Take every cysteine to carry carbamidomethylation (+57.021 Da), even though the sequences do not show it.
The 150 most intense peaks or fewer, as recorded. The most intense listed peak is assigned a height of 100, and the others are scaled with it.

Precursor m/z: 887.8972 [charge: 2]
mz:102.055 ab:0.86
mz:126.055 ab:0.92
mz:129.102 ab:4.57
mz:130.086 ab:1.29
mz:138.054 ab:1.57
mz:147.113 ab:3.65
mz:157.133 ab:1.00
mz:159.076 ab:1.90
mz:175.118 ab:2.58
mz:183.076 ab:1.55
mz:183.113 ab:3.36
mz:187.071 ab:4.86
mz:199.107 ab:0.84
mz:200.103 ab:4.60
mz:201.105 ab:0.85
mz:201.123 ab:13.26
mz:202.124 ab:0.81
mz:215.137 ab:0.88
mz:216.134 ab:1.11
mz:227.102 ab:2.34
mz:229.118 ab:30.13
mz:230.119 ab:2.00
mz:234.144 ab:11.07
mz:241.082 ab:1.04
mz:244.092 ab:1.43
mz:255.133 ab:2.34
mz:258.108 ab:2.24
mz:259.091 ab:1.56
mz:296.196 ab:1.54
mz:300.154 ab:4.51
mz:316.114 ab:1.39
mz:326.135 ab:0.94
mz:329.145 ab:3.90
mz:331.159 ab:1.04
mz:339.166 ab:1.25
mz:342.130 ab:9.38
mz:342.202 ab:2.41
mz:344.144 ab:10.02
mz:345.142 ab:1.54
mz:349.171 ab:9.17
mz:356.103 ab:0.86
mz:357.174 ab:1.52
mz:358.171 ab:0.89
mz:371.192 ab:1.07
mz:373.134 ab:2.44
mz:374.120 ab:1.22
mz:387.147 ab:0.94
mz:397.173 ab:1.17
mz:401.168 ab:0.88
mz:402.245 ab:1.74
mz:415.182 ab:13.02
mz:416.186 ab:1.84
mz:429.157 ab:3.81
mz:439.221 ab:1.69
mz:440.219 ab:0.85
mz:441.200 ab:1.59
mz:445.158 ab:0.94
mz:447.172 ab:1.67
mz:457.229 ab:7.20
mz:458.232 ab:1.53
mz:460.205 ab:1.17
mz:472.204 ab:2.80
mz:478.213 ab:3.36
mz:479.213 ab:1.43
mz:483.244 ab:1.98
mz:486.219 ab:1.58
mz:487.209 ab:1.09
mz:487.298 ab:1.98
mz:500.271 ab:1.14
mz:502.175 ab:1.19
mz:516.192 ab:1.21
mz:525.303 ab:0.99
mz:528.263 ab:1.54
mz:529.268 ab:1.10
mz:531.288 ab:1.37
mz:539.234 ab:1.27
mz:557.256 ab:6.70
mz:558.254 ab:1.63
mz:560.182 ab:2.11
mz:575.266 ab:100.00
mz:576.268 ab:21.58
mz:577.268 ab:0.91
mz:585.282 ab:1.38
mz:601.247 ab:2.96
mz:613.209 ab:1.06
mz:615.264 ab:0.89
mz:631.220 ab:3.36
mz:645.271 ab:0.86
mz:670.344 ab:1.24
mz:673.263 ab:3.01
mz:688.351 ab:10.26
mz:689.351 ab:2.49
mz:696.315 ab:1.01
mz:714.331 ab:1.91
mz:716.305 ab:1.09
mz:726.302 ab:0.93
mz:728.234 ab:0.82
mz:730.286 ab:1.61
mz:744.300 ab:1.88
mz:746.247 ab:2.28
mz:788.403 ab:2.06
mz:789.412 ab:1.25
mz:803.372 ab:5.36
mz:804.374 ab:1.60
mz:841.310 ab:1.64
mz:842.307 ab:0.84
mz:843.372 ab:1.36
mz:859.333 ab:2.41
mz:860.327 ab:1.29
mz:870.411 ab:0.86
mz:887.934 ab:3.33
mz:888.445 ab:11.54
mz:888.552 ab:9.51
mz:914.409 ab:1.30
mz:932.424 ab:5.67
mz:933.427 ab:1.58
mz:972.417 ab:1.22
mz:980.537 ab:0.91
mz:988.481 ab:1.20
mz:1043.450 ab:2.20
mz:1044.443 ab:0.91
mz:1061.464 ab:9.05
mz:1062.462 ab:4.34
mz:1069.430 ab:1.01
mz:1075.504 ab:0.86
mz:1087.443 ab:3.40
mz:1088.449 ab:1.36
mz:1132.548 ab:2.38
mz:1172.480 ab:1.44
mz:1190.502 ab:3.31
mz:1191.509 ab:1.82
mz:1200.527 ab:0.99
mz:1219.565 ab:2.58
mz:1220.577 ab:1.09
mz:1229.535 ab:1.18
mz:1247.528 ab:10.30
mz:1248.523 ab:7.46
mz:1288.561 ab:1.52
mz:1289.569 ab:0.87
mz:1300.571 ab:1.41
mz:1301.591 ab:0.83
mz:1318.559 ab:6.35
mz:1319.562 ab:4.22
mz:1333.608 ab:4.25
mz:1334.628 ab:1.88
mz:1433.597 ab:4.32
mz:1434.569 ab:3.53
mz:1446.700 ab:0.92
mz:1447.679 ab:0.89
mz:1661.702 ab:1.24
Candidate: IDLDAGEEEDIPEDSK
ID confidence: 0.99
Not ruled out: none
Formula: C73H115N17O34
Backbone bonds with an ion: 15 of 15
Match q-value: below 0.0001
From protein: Sodium/glucose cotransporter 1 (Slc5a1, Q8C3K6)
Organism: Mus musculus
Observed mass: 1773.780 Da
Peak labels:
  102.055 imm(E)
  129.102 y1-H2O
  130.086 y1-NH3
  147.113 y1
  159.076 internal DA-CO
  187.071 internal DA
  199.107 internal PE-CO
  201.123 a2
  202.124 a2 M+1
  216.134 y2-H2O
  227.102 internal PE
  229.118 b2
  230.119 b2 M+1
  234.144 y2
  241.082 internal EE-H2O
  244.092 internal DAG
  258.108 internal AGE
  259.091 internal EE
  300.154 internal LDA
  316.114 internal GEE
  331.159 y3-H2O
  342.130 internal PED
  342.202 b3
  344.144 internal DLD
  349.171 y3
  357.174 internal LDAG
  373.134 internal DAGE
  374.120 internal EED
  415.182 internal DLDA
  416.186 internal DLDA M+1
  439.221 b4-H2O
  445.158 internal GEEE
  457.229 b4
  458.232 b4 M+1
  460.205 y4-H2O
  478.213 y4
  479.213 y4 M+1
  500.271 a5
  528.263 b5
  529.268 b5 M+1
  557.256 y5-H2O
  558.254 y5-H2O M+1
  575.266 y5
  576.268 y5 M+1
  577.268 y5 M+2
  585.282 b6
  615.264 y11-H2O++
  670.344 y6-H2O
  688.351 y6
  689.351 y6 M+1
  696.315 b7-H2O
  714.331 b7
  803.372 y7
  804.374 y7 M+1
  843.372 b8
  914.409 y8-H2O
  932.424 y8
  933.427 y8 M+1
  972.417 b9
  1043.450 y9-H2O
  1061.464 y9
  1062.462 y9 M+1
  1069.430 b10-H2O
  1087.443 b10
  1088.449 b10 M+1
  1190.502 y10
  1191.509 y10 M+1
  1200.527 b11
  1247.528 y11
  1248.523 y11 M+1
  1318.559 y12
  1319.562 y12 M+1
  1433.597 y13
  1661.702 y15

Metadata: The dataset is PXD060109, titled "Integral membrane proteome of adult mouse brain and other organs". Origin (species): Mus musculus. Conditions of this sample: genotype: wild type; material: intestine; extract: integral membrane fraction (carbonate-extracted); time: adult. Protein digestion was performed with trypsin.